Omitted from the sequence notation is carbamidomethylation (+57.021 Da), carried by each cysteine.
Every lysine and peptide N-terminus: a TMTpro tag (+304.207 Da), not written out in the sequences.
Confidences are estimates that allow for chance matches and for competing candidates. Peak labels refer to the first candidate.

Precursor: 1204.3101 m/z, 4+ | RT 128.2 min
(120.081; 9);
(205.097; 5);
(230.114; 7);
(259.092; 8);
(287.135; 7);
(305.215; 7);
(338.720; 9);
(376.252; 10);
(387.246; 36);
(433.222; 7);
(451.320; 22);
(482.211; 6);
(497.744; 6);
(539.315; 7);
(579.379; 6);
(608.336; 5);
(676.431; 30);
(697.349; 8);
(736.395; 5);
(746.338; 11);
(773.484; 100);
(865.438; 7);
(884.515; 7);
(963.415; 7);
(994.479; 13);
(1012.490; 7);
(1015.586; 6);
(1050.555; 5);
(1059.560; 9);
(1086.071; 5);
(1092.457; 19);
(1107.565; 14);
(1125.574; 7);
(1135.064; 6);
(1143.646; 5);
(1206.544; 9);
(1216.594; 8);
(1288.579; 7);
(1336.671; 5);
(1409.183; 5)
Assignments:
- y1 +K, 451.32
- y2 +Q, 579.38
- y3 +P, 676.43
- y3^2, 338.72
- y4 +P, 773.48
- y4^2, 387.25
- y6 +NQ, 1015.59
- y7 +Q, 1143.65
- y21^2, 1409.18
- b1 +A, 376.25
- b2 +Y, 539.32
- b5 +S(ph)QE, 963.42
- b6 +E, 1092.46
- y5-NH3, 884.52
- b3-H3PO4, 608.34
- b4-H3PO4, 736.40
- b5-H3PO4, 865.44
- b6-H3PO4, 994.48
- b7-H3PO4, 1107.57
- b8-H2O, 1288.58
- b9-H3PO4, 1336.67
- int GF, 205.10
- int TQ, 230.11
- int EE, 259.09
- int TQG, 287.14
- immonium F, 120.08
- tag ion, 305.22
Sequences that fit:
1) AYS(ph)QEEITQGFEETGDTLYAPY(ph)STHFQLQNQPPQK, probability 0.45
2) AYS(ph)QEEITQGFEETGDTLY(ph)APYSTHFQLQNQPPQK, probability 0.40
The fragments leave the site open.
From protein: Retinoic acid-induced protein 3 (GPRC5A, Q8NFJ5) | Species: Homo sapiens

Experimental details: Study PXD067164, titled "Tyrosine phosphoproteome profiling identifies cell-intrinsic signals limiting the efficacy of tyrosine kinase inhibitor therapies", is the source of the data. Biological source: Homo sapiens. Experimental condition: material: cultured cancer cells; medium: RPMI-1640 with 10% FBS; extract: phosphotyrosine peptide immunoprecipitation then Fe-NTA enrichment. Proteins were cut into peptides with trypsin. The instrument was Orbitrap Exploris 480, and the fragmentation method was HCD.